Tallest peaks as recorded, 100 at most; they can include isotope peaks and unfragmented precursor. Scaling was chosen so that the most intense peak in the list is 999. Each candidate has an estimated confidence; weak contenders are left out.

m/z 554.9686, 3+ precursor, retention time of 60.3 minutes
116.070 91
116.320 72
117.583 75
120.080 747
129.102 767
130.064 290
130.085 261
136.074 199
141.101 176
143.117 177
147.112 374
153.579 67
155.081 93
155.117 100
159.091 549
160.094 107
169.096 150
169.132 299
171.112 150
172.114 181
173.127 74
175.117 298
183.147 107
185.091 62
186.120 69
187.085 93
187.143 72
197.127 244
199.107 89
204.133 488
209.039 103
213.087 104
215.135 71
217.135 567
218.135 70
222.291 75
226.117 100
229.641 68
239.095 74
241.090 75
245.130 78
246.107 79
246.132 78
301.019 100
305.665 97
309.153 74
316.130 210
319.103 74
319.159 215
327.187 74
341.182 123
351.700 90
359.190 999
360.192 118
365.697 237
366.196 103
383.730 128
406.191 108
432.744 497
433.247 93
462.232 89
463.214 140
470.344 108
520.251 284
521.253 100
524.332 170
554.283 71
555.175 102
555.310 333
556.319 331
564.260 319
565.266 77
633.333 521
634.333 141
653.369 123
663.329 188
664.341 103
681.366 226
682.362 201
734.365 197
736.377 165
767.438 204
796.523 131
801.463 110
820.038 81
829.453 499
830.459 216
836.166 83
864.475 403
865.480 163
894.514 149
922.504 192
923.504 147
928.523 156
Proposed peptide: LDRPQALQWPVPDK
Confidence: 0.90
Protein: Formate dehydrogenase, alpha subunit (fdsA, A0A0K2GHV6); Location: 730-743; Precursor neutral mass: 1661.884 Da; Residues the ladder does not order: L1-Q5, L7-Q8, W9-V11, P12-D13
Ions assigned: 129.10 (y1-H2O); 130.09 (y1-NH3); 147.11 (y1); 159.09 (imm(W)); 160.09 (imm(W) M+1); 305.67 (b5²⁺); 341.18 (b6²⁺); 359.19 (y3); 360.19 (y3 M+1); 653.37 (a6); 664.34 (b6-NH3); 681.37 (b6); 894.51 (a8); 922.50 (b8); 923.50 (b8 M+1)

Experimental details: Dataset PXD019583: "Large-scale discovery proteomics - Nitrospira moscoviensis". Sample source (organism): Nitrospira moscoviensis. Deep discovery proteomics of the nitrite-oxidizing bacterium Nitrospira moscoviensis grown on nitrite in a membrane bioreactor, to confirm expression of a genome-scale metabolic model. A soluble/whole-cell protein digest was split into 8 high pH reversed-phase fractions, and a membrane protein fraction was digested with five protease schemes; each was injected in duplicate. The sample: run type: fraction series; strain: M-1; genome: NZ_CP011801.1; material: cells; medium: NOB mineral salts medium with nitrite; setting: membrane bioreactor, steady state; extract: soluble protein fraction, high pH reversed-phase fractionated; fraction: high pH fraction 6. The proteins were cleaved with trypsin. Run on Q Exactive.